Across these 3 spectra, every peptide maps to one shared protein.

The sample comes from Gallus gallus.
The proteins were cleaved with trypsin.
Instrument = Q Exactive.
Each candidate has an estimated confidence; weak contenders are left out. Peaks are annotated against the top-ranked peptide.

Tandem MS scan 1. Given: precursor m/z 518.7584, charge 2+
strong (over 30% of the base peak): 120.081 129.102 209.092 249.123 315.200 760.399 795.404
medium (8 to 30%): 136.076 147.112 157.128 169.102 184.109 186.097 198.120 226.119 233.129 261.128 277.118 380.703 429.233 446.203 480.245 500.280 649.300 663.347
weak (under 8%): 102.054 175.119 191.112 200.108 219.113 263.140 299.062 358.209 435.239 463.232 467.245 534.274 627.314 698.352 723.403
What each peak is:
102.054	imm(E)
120.081	imm(F)
129.102	y1-H2O
136.076	imm(Y)
147.112	y1
249.123	a2
277.118	b2
315.200	y3
380.703	y7²⁺
446.203	PYAN internal
500.280	y5
663.347	y6
760.399	y7
Top hit: FEPYANPAK
Conf.: very strong, 99%
Likely co-fragmented peptide: NKPAFFADK, charge 2, m/z 519.27; its peaks: y4 480.245, y5 627.314, y6 698.352, y7 795.404

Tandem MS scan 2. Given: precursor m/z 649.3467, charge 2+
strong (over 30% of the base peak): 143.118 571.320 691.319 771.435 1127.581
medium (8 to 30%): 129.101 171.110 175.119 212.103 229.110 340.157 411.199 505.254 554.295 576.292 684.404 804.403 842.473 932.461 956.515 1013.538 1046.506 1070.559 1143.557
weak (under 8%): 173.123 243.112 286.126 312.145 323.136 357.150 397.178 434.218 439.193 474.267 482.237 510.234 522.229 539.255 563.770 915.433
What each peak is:
143.118	a2
175.119	y1
439.193	b6-NH3
474.267	y4
510.234	b7-NH3
554.295	y5-NH3
571.320	y5
684.404	y6
771.435	y7
842.473	y8
956.515	y9
1013.538	y10
1070.559	y11
1127.581	y12
Top hit: GIGGGNASIPGIER
Conf.: very strong, 99%
Likely co-fragmented peptide: GVPNQLDAAMAGR, charge 2, m/z 650.33; its peaks: y4 434.218, y5 505.254, y6 576.292, y7 691.319, y8 804.403, y9 932.461, y10 1046.506, y11 1143.557

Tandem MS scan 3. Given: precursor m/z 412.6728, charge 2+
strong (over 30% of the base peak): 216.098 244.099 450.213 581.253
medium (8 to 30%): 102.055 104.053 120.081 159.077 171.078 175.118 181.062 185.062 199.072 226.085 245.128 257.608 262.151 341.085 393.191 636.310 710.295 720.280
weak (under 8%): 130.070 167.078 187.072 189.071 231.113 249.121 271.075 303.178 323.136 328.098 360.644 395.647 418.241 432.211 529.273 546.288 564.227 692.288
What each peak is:
102.055	imm(E)
104.053	imm(M)
175.118	y1
216.098	a2
262.151	y2
393.191	y3
450.213	y4
564.227	y5-NH3
581.253	y5
692.288	y6-H2O
710.295	y6
Top hit: NEMGMSR
Conf.: very strong, 99%

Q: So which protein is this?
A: Heterogeneous nuclear ribonucleoprotein M (HNRNPM, A0A8V1AIA0).

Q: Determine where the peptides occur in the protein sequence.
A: FEPYANPAK (66-74), NEMGMSR (424-430), GIGGGNASIPGIER (439-452).

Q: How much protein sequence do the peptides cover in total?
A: 4% (30 of 772 residues).